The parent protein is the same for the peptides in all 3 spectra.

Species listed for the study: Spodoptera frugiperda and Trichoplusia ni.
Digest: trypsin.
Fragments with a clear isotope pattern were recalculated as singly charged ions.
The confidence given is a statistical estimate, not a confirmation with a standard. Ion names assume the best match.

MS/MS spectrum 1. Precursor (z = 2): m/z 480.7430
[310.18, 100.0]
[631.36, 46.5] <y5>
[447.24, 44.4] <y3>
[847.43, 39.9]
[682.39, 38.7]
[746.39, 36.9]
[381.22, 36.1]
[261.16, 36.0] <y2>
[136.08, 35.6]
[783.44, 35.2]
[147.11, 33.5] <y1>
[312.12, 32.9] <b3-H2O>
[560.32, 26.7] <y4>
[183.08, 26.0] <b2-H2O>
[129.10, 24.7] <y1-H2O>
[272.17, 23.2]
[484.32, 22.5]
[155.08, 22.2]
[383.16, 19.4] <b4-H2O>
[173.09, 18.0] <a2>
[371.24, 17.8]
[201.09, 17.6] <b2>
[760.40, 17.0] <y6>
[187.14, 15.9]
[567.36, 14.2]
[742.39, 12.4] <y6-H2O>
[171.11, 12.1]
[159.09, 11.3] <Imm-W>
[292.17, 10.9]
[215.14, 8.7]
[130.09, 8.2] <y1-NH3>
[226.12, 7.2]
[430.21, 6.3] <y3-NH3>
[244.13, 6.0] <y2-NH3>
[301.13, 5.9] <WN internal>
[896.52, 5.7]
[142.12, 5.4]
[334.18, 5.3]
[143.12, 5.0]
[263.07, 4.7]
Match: EAEALWNK, probability 0.99

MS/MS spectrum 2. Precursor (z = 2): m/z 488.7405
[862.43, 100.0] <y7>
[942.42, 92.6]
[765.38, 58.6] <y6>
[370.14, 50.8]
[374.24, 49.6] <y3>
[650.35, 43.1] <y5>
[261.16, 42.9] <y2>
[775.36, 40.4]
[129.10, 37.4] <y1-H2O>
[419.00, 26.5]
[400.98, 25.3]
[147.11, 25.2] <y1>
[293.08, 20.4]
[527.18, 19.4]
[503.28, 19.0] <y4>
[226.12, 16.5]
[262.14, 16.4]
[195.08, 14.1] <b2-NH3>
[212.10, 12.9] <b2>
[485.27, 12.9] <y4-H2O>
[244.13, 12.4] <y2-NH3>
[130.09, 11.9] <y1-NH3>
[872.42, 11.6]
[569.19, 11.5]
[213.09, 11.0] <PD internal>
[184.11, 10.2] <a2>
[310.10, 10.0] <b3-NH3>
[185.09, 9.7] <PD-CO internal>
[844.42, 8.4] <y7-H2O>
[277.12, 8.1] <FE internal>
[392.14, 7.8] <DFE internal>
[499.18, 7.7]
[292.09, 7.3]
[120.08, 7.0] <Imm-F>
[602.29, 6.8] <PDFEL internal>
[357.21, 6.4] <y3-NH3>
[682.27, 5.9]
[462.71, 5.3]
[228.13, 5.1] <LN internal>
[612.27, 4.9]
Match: NPDFELNK, probability 0.99

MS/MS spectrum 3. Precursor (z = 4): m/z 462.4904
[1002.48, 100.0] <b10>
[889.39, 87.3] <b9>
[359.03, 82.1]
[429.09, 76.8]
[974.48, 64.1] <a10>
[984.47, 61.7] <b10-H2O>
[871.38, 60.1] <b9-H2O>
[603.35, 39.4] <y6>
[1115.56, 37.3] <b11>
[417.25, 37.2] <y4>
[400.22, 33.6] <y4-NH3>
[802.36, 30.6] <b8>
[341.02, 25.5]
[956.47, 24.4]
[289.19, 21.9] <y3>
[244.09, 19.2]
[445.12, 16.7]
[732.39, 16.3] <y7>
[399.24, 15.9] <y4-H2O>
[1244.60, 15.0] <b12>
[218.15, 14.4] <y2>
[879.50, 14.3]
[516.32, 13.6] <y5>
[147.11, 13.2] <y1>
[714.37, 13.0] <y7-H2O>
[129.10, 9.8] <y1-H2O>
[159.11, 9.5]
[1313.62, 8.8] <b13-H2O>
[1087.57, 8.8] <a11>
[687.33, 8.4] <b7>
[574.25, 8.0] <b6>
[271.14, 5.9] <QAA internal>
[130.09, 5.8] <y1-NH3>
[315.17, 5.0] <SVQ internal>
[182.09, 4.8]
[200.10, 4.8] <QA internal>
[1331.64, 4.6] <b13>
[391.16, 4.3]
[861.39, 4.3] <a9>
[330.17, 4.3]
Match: GAGNHHIDSLLESVQAAK, probability 0.99

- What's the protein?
  Leucine-rich PPR motif-containing protein, mitochondrial (LOC113497831, A0A7E5VYJ3, Trichoplusia ni).

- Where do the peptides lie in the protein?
  NPDFELNK (736-743), GAGNHHIDSLLESVQAAK (1118-1135), EAEALWNK (1197-1204).

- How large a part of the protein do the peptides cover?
  The peptides include 34 of the 1308 residues of the protein (3%).